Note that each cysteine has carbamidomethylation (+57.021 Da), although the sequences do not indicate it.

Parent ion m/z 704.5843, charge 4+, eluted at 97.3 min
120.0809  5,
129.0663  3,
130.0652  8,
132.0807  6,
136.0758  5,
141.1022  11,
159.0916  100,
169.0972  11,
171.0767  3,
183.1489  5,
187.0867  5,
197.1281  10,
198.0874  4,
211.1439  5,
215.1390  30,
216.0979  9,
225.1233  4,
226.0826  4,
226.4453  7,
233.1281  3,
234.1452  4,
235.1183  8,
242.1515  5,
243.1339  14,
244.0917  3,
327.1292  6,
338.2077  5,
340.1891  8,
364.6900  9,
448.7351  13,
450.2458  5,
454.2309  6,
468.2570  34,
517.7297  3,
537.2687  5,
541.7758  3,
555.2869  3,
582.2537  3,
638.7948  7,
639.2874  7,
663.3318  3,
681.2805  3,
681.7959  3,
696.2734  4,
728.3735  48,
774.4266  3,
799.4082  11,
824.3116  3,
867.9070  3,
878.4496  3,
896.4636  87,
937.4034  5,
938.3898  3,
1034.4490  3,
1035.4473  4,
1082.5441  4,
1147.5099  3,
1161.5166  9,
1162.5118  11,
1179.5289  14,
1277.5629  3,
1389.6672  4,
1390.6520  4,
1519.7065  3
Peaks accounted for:
| m/z | ion |
|---|---|
| 234.1452 | y2 +SK |
| 468.2570 | y4 +PH |
| 728.3735 | y6 +PY |
| 364.6900 | y6++ |
| 799.4082 | y7 +A |
| 896.4636 | y8 +P |
| 448.7351 | y8++ |
| 1082.5441 | y9 +W |
| 541.7758 | y9++ |
| 243.1339 | b2 +EI |
| 1179.5289 | b10 |
| 638.7948 | b11++ +P |
| 1389.6672 | b12 +L |
| 450.2458 | y4-H2O |
| 878.4496 | y8-H2O |
| 225.1233 | b2-H2O |
| 338.2077 | b3-H2O |
| 1161.5166 | b10-H2O |
| 1162.5118 | b10-NH3 |
| 215.1390 | a2 |
| 141.1022 | internal PA-CO |
| 169.0972 | internal PA |
| 183.1489 | internal PL-CO |
| 198.0874 | internal NT-H2O |
| 211.1439 | internal PL |
| 216.0979 | internal NT |
| 226.0826 | internal EN-H2O |
| 235.1183 | internal PH |
| 242.1515 | internal IQ |
| 244.0917 | internal EN |
| 340.1891 | internal EPL |
| 454.2309 | internal PLEN |
| 136.0758 | imm Y |
| 159.0916 | imm W |
ID: EIIQNGHEEEPLENTWPAPYPHSK (prob. 0.90)
Formula: C126H183N33O41
Backbone bonds with an ion: 10 of 23
From protein: 3 beta-hydroxysteroid dehydrogenase/Delta 5-->4-isomerase type 1 (HSD3B1, P14060)
Protein positions: 136-159
Measured neutral mass: 2814.308 Da
Stretches of unproven order: E1-I2, I3-E10, E13-T15, P19-Y20, P21-H22, S23-K24

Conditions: The sample comes from Homo sapiens. Sample conditions: material: decellularized placental extracellular matrix. Enzyme used for proteolysis: trypsin. The measurements were made on Orbitrap Exploris 480.